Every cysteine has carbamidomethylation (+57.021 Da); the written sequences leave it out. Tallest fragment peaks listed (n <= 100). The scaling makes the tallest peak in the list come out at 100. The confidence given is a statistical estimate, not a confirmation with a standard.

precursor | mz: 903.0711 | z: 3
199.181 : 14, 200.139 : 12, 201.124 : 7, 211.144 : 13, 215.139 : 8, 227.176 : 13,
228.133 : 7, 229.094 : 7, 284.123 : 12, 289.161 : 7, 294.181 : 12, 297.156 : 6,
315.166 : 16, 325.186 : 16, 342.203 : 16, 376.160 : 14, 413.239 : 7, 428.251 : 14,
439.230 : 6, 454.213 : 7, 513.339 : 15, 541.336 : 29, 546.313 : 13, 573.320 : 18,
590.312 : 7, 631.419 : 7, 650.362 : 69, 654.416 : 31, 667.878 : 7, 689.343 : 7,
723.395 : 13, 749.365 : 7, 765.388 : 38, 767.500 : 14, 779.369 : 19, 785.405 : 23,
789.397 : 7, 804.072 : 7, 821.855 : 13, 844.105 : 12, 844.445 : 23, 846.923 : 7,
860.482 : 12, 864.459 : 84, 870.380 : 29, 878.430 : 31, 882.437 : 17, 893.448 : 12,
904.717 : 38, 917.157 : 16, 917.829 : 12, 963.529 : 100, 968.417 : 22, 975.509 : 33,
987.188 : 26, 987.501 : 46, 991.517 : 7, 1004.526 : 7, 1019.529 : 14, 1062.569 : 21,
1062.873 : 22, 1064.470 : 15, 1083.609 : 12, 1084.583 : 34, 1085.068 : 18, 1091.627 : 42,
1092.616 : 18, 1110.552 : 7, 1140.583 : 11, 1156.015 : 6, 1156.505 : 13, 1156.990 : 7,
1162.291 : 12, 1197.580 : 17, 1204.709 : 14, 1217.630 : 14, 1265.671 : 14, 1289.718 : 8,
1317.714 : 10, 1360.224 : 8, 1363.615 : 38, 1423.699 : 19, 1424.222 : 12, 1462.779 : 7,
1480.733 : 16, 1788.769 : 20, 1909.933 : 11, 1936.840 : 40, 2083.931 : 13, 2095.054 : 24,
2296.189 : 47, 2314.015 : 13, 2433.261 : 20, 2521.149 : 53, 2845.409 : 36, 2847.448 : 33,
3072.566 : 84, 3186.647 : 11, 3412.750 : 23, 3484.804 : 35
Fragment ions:
y2 +FK	294.181
y3 +C	454.213
y7	870.380
y9 +GH	1064.470
y12 +GLE	1363.615
y15 +FYD	1788.769
y16++ +F	968.417
y19++ +NNF	1156.015
y21 +PL	2521.149
b3 +DAP	284.123
Call: DAPLNNFFFYDGLEGHGMVECFK [fairly high]
Mods: only the fixed ones
Calculated monoisotopic mass: 2706.1883 Da
Backbone bonds with an ion: 10 of 22
From protein: SUMO-activating enzyme subunit 1 (NEMVEDRAFT_v1g80438, A7RG90)
Protein positions: 320-342
Measured neutral mass: 2706.191 Da

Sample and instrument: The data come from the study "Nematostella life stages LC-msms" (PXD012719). Derived from Nematostella vectensis. The proteins underwent trypsin digestion. The instrument in this experiment was Q Exactive. The software merged each recognised isotope cluster into one peak at charge 1.